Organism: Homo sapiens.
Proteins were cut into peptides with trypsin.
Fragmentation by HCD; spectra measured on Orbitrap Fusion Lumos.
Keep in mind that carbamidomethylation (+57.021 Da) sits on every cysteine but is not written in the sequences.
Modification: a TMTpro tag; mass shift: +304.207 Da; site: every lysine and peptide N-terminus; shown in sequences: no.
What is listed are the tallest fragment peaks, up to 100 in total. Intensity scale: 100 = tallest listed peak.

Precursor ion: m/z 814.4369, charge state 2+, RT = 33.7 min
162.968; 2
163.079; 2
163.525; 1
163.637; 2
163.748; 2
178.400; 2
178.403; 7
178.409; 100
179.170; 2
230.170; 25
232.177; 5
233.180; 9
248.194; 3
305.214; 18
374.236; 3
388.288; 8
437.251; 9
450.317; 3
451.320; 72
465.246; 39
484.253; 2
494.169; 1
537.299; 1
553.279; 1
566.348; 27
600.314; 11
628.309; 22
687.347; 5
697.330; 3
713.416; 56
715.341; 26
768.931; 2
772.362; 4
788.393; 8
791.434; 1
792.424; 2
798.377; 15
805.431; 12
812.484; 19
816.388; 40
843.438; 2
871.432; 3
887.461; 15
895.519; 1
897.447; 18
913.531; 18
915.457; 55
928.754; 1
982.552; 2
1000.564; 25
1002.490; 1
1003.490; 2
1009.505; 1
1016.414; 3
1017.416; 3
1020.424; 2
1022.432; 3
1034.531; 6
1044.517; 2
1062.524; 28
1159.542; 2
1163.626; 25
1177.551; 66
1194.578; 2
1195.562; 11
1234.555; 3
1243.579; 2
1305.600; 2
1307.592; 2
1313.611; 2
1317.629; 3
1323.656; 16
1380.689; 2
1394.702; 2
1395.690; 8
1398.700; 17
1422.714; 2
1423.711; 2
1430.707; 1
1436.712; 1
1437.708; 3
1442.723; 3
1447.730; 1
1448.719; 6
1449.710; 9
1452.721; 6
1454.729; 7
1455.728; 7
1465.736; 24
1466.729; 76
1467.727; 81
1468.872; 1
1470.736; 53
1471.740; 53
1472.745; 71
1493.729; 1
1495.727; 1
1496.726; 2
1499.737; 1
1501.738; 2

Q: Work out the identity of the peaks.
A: 305.214 -> whole tag, 437.251 -> a1, 451.320 -> y1, 465.246 -> b1, 566.348 -> y2, 600.314 -> a2, 628.309 -> b2, 687.347 -> a3, 697.330 -> b3-H2O, 713.416 -> y3, 715.341 -> b3, 788.393 -> a4, 798.377 -> b4-H2O, 805.431 -> precursor-H2O 2+, 812.484 -> y4, 816.388 -> b4, 887.461 -> a5, 895.519 -> y5-H2O, 897.447 -> b5-H2O, 913.531 -> y5, 915.457 -> b5, 982.552 -> y6-H2O, 1000.564 -> y6, 1034.531 -> a6, 1044.517 -> b6-H2O, 1062.524 -> b6, 1159.542 -> b7-H2O, 1163.626 -> y7, 1177.551 -> b7

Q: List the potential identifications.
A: CYSTVFDK - 99%

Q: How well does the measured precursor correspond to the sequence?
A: The mass error is +1.2 ppm, as the calculated m/z is 814.4359.

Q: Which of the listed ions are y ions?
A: y1, y2, y3, y4, y5, y6 and y7.

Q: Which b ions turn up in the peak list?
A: b1, b2, b3, b4, b5, b6 and b7.